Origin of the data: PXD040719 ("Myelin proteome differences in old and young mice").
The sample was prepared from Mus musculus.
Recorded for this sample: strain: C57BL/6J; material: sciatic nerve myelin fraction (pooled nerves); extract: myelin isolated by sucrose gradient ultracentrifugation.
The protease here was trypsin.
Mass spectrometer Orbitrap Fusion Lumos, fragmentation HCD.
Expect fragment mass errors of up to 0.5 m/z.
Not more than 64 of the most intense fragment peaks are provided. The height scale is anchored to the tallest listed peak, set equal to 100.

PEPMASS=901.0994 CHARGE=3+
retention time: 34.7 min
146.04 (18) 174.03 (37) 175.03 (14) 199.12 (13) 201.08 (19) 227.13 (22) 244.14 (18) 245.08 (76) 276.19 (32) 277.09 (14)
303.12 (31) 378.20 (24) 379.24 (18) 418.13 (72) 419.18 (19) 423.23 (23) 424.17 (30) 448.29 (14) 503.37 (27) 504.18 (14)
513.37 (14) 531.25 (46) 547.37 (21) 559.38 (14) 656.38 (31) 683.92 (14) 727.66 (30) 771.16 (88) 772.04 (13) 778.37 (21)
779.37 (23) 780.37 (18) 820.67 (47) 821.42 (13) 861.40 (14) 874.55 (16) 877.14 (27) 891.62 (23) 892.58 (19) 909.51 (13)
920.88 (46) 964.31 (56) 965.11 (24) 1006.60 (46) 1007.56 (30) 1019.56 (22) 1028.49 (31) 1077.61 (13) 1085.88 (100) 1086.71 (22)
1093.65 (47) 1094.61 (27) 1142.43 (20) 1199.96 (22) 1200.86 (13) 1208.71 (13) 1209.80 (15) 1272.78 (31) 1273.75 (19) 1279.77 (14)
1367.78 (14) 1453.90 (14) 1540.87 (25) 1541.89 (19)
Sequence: [+43.0058]-MEDIDQSSLVSSSADSPPRPPPAFK
Probability correct: 0.70
Ions assigned: y21²⁺ (1085.88), y15²⁺ (771.16), y19²⁺ (964.31), y10 (1093.65), y16²⁺ (820.67), y9 (1006.60), y18²⁺ (920.88), a2 or y2-H2O (276.19), y20²⁺ (1028.49), y6 (656.38), y9+i (1007.56), y14²⁺ (727.66), y17²⁺ (877.14), y10+i (1094.61), y15 (1540.87), y8-H2O (891.62), y23²⁺ (1199.96), y10²⁺ or y16³⁺ (547.37), y22²⁺ (1142.43), y15+i (1541.89), y12 (1279.77), y13²⁺ (683.92), y5 (559.38), y14 (1453.90), y8 (909.51), y11 (1208.71)